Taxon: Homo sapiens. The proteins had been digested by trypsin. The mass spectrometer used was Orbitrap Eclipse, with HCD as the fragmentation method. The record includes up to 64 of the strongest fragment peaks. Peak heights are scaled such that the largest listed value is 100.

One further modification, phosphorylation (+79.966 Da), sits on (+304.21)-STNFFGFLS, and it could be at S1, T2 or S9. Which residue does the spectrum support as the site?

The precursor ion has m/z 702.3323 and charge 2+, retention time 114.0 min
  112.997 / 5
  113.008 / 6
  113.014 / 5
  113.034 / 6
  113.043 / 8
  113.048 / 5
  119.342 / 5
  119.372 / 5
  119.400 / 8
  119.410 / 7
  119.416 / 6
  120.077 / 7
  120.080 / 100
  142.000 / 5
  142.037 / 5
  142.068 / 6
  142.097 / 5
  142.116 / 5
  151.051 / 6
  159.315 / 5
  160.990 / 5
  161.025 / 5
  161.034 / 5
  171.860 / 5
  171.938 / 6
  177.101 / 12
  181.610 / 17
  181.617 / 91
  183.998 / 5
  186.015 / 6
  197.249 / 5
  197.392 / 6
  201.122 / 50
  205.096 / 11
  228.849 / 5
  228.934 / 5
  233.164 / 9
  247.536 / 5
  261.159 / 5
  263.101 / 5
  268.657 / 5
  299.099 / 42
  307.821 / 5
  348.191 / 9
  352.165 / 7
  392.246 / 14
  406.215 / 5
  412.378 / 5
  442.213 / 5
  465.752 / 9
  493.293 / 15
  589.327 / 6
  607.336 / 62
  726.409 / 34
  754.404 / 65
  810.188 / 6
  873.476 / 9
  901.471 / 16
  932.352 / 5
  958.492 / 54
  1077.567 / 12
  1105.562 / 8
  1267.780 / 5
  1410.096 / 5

The fragment evidence, b3+ at 607.336, b4+ at 754.404 and b6+ at 958.492, agrees with S9 but not with T2. Compatible with b3+ at 607.336, b4+ at 754.404 and b6+ at 958.492: S9. Not compatible: S1. It is on S9, making the peptide (+304.21)-STNFFGFLS(+79.97).

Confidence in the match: 0.99
Annotation: immonium F = 120.080 | internal-FG-CO = 177.101 | y1+ = 186.015 | y2-H3PO4+ = 201.122 | internal-FG = 205.096 | internal-FL-CO = 233.164 | internal-FL = 261.159 | y2+ = 299.099 | y3-H3PO4+ = 348.191 | internal-FFG = 352.165 | b1+ = 392.246 | b2+ = 493.293 | b3-H2O+ = 589.327 | b3+ = 607.336 | a4+ = 726.409 | b4+ = 754.404 | a5+ = 873.476 | b5+ = 901.471 | b6+ = 958.492 | a7+ = 1077.567 | b7+ = 1105.562